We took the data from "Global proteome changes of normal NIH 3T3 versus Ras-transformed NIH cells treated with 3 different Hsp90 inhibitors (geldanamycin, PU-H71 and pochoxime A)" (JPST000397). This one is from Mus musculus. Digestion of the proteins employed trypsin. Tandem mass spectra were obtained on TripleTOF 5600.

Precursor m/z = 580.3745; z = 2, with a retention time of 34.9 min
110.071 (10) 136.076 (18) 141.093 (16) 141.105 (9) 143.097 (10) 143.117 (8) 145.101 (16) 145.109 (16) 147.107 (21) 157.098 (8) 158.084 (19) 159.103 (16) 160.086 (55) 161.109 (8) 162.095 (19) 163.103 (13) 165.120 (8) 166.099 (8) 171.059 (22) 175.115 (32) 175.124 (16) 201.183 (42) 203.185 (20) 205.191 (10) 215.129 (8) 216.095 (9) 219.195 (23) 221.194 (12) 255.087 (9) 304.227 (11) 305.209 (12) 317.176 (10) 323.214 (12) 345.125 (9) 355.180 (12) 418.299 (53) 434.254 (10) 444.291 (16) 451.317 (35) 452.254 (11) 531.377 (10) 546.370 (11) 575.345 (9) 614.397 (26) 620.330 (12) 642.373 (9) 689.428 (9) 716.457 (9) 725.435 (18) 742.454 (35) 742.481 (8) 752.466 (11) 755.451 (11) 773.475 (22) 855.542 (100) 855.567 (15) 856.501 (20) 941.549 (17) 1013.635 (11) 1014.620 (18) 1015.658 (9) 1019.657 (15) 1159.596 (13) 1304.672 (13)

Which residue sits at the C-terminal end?
It is arginine (R).

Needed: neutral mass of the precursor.
Multiplying (m/z − 1.00728) by 2 gives a neutral mass of 1158.734 Da.

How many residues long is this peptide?
The peptide has 8 residues.

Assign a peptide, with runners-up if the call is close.
(itraq8)-LQGLGLVR, probability 0.98

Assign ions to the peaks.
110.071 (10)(unassigned) 136.076 (18)(unassigned) 141.093 (16)(unassigned) 141.105 (9)(unassigned) 143.097 (10)(unassigned) 143.117 (8)(unassigned) 145.101 (16)(unassigned) 145.109 (16)(unassigned) 147.107 (21)(unassigned) 157.098 (8)(unassigned) 158.084 (19)(unassigned) 159.103 (16)(unassigned) 160.086 (55)(unassigned) 161.109 (8)(unassigned) 162.095 (19)(unassigned) 163.103 (13)(unassigned) 165.120 (8)(unassigned) 166.099 (8)(unassigned) 171.059 (22)(unassigned) 175.115 (32)(unassigned) 175.124 (16)(unassigned) 201.183 (42)(unassigned) 203.185 (20)(unassigned) 205.191 (10)(unassigned) 215.129 (8)(unassigned) 216.095 (9)(unassigned) 219.195 (23)(unassigned) 221.194 (12)(unassigned) 255.087 (9)(unassigned) 304.227 (11)(unassigned) 305.209 (12)(cleaved tag) 317.176 (10)(unassigned) 323.214 (12)(unassigned) 345.125 (9)(unassigned) 355.180 (12)(unassigned) 418.299 (53)(b1) 434.254 (10)(unassigned) 444.291 (16)(y4) 451.317 (35)(unassigned) 452.254 (11)(unassigned) 531.377 (10)(unassigned) 546.370 (11)(unassigned) 575.345 (9)(unassigned) 614.397 (26)(y6) 620.330 (12)(unassigned) 642.373 (9)(unassigned) 689.428 (9)(unassigned) 716.457 (9)(b4) 725.435 (18)(unassigned) 742.454 (35)(y7) 742.481 (8)(unassigned) 752.466 (11)(unassigned) 755.451 (11)(unassigned) 773.475 (22)(b5) 855.542 (100)(unassigned) 855.567 (15)(unassigned) 856.501 (20)(unassigned) 941.549 (17)(unassigned) 1013.635 (11)(unassigned) 1014.620 (18)(unassigned) 1015.658 (9)(unassigned) 1019.657 (15)(unassigned) 1159.596 (13)(unassigned) 1304.672 (13)(unassigned)

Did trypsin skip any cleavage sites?
No, none.

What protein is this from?
IQ motif containing GTPase activating protein 3 (Iqgap3, F8VQ29), residues 1448 to 1455.

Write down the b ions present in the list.
b1, b4 and b5.